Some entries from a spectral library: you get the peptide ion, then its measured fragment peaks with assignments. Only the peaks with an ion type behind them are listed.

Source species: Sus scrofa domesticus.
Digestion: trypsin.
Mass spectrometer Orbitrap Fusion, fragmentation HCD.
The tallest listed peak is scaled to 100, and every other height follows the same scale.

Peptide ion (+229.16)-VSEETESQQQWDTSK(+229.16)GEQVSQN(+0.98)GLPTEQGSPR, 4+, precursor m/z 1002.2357
101.071;9.5 = immonium Q
159.092;18.4 = immonium W
175.119;10.3 = y1
216.098;13.1 = internal SQ
230.170;50.8 = intact tag
257.126;8.7 = internal QQ
272.171;16.8 = y2
329.239;12.0 = b1
416.225;9.1 = y4
436.218;23.0 = y8(2+)
544.284;11.4 = y5
545.314;13.4 = b3
674.355;22.8 = b4
774.375;11.7 = y7
775.402;25.3 = b5
871.426;100.0 = y8
876.456;7.6 = a6
904.445;47.6 = b6
973.470;6.8 = b7-H2O
984.503;8.0 = y9
991.481;16.0 = b7
1041.531;33.6 = y10
1071.544;7.8 = y18(2+)
1091.541;8.0 = a8
1101.524;8.3 = b8-H2O
1111.552;10.9 = b15(2+)
1119.537;15.9 = b8
1156.558;20.6 = y11
1223.108;7.8 = y21(2+)
1268.602;8.7 = b18(2+)
1316.152;8.2 = y22(2+)
1371.653;7.2 = y13
Chance of being right: 99%

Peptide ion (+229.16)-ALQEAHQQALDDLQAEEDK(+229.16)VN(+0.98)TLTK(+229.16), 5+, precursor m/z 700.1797
101.071;10.9 = immonium Q
102.055;7.3 = immonium E
110.071;22.5 = immonium H
230.170;67.4 = intact tag
301.207;9.5 = b1
344.145;8.0 = internal LDD
376.276;45.1 = y1
440.248;20.1 = b6(2+)
477.323;28.5 = y2
504.277;40.0 = b7(2+)
542.351;7.7 = b3
568.306;69.9 = b8(2+)
572.362;9.6 = internal DK(+229.16)V
590.406;17.5 = y3
595.312;9.5 = b9-NH3(2+)
603.825;84.2 = b9(2+)
631.909;17.2 = y7(2+)
660.368;23.7 = b10(2+)
671.393;25.1 = b4
689.423;11.4 = y8(2+)
691.455;34.8 = y4
717.880;24.0 = b11(2+)
742.429;19.1 = b5
744.936;6.9 = y9-H2O(2+)
753.941;19.9 = y9(2+)
754.444;20.4 = y9(2+) M+1
766.883;15.3 = b12-NH3(2+)
775.393;100.0 = b12(2+)
806.480;29.5 = y5
818.458;25.9 = y10(2+)
831.932;7.9 = b13(2+)
853.981;27.5 = y11(2+)
879.490;15.3 = b6
1007.549;8.0 = b7
Chance of being right: 99%

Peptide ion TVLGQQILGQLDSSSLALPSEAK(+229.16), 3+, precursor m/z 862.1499
101.071;4.7 = immonium Q
173.128;10.5 = a2
201.123;13.4 = b2
230.170;38.6 = intact tag
299.171;6.3 = internal LGQ
376.276;32.7 = y1
380.724;10.3 = y5(2+)
447.313;19.7 = y2
576.355;10.5 = y3
627.346;5.5 = b6
663.385;19.2 = y4
740.427;9.3 = b7
760.440;100.0 = y5
835.502;5.2 = b8-H2O
853.513;5.8 = b8
873.523;9.4 = y6
944.560;7.9 = y7
1038.591;4.6 = b10
Chance of being right: 99%

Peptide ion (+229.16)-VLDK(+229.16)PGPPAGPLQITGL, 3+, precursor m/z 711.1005
101.071;9.5 = immonium Q
230.170;95.3 = intact tag
329.238;9.1 = b1
457.807;14.0 = b4(2+)
534.844;26.9 = b6(2+)
557.349;17.2 = b3
583.370;10.7 = b7(2+)
658.409;12.1 = b9-H2O(2+)
667.415;24.5 = b9(2+)
695.926;100.0 = b10(2+)
800.993;21.3 = b12(2+)
865.021;17.0 = b13(2+)
Chance of being right: 99%